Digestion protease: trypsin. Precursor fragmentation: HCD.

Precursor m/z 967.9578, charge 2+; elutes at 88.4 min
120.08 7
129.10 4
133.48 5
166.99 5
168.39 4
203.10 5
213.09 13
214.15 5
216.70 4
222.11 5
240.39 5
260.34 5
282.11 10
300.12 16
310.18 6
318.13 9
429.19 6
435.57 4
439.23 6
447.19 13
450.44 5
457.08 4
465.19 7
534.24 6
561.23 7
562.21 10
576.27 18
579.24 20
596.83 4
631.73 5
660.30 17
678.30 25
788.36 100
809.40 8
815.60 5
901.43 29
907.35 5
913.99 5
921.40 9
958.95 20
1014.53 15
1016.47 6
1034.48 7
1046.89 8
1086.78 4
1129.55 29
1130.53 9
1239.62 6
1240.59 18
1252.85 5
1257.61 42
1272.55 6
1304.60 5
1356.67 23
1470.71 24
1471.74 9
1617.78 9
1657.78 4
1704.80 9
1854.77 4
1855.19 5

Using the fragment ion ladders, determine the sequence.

Precursor at m/z 967.9578 and 2+, hence neutral mass 1933.901 Da.

y ions: C-terminus first, starting mass water plus a proton (19.018):
y2 310.18: +291.16 = a gap that could be K + Y
y3 439.23: +129.05 = E
y4 576.27: +137.04 = H
y6 788.36: +212.09 = a gap that could be D + P
y7 901.43: +113.07 = L/I
y8 1014.53: +113.10 = L/I
y9 1129.55: +115.02 = D
y10 1257.61: +128.06 = Q
y11 1356.67: +99.06 = V
y12 1470.71: +114.04 = N
y13 1617.78: +147.07 = F
y14 1704.80: +87.02 = S
End of the y ladder to MH+: 230.11 = a gap that could be E + T, or M + V

The b ladder begins at 1.007 (a proton) and is read from the N-terminus:
b? 318.13: +317.12 = a gap that could be M + W
b? 465.19: +147.06 = F
b? 579.24: +114.05 = N
b? 678.30: +99.06 = V
b? 921.40: +243.10 = a gap that could be D + Q, or E + N, or G + W
b? 1034.48: +113.08 = L/I

The steps fix <230.11>SFNVQDLL<212.09>HE<291.16>, where a mass stands for residues that they leave open. L stands for leucine or isoleucine, which have the same mass.

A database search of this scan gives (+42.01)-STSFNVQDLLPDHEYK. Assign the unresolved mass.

230.11 Da is (+42.01)-ST, whose residues add up to 230.090.
212.09 Da is PD, whose residues add up to 212.080.
291.16 Da is YK, whose residues add up to 291.158.
Peptide mass: 1933.906 Da (calculated).

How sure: very high
Labelled peaks: 310.18 -> y(2), 439.23 -> y(3), 576.27 -> y(4), 788.36 -> y(6), 901.43 -> y(7), 1014.53 -> y(8), 1129.55 -> y(9), 1257.61 -> y(10), 1356.67 -> y(11), 1470.71 -> y(12), 1617.78 -> y(13), 809.40 -> y(13)(2+), 1704.80 -> y(14), 318.13 -> b(3), 465.19 -> b(4), 579.24 -> b(5), 678.30 -> b(6), 921.40 -> b(8), 1034.48 -> b(9), 129.10 -> y(1)-H2O, 1239.62 -> y(10)-H2O, 1240.59 -> y(10)-NH3, 213.09 -> b(2)-H2O, 300.12 -> b(3)-H2O, 447.19 -> b(4)-H2O, 561.23 -> b(5)-H2O, 562.21 -> b(5)-NH3, 660.30 -> b(6)-H2O, 1016.47 -> b(9)-H2O, 1130.53 -> b(10)-NH3, 203.10 -> a(2), 958.95 -> parent-H2O(2+), 120.08 -> Imm-F